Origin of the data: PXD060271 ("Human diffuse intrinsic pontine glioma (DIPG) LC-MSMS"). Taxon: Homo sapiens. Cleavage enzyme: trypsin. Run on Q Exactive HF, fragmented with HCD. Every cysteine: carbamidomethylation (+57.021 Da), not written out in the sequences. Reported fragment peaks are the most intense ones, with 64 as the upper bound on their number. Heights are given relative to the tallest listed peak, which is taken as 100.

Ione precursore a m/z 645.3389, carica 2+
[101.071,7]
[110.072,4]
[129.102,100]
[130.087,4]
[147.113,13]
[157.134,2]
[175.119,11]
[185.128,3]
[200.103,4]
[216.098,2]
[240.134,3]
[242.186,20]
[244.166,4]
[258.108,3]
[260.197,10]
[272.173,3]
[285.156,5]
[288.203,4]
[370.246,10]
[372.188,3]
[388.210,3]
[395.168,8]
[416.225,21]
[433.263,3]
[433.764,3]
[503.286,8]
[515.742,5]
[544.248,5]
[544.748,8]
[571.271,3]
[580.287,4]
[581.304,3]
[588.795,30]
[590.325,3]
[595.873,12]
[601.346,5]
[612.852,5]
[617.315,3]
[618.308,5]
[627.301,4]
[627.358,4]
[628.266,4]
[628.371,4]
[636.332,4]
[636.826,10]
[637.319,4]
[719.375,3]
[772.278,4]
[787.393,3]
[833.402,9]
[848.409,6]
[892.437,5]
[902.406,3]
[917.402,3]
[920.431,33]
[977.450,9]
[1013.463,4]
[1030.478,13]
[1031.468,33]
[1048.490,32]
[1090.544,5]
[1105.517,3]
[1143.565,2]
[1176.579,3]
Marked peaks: y1 147.11, y2 260.20, y4 503.29, y5 618.31, y7 833.40, y8 920.43, y9 1048.49, y10 1176.58, y10 2+ 588.80, b2 242.19, b3 370.25, b7 787.39, b9 1030.48, b9 2+ 515.74, b10 1143.57, y1-H2O 129.10, y1-NH3 130.09, y9-NH3 1031.47, y10-NH3 2+ 580.29, b9-NH3 1013.46, precursor-H2O 2+ 636.33, precursor-NH3 2+ 636.83, int(QS) 216.10, immonium Q 101.07
Peptide candidates:
1. IKQSSQDNELK (99%)
Modifications: none
Chemical formula: C53H92N16O21
Error: +0.7 ppm
Bonds covered: 8 of 10
Precursor neutral mass: 1288.663 Da
Order not shown by the fragments: S5-Q6, N8-E9